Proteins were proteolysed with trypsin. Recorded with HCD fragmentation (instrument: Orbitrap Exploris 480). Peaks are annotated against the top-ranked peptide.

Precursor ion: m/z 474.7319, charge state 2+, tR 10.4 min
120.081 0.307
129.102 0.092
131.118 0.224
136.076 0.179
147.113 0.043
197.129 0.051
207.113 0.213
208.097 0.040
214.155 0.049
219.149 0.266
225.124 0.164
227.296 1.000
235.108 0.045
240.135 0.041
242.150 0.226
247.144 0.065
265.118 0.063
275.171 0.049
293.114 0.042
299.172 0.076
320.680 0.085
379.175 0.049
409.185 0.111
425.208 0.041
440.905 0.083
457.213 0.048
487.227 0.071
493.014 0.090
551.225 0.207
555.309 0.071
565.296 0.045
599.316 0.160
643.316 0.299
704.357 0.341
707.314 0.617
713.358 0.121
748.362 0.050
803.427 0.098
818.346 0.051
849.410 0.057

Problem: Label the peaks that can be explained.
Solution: 707.314 = y7, 643.316 = y7-CH4SO, 242.150 = b2, 551.225 = y5, 225.124 = b2-NH3, 409.185 = y8-H2O(2+), 299.172 = b3, 487.227 = y5-CH4SO, 818.346 = y8-NH3, 379.175 = y3, 214.155 = a2

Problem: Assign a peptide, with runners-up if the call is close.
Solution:
1) LQGVGDM(ox)GR, 99%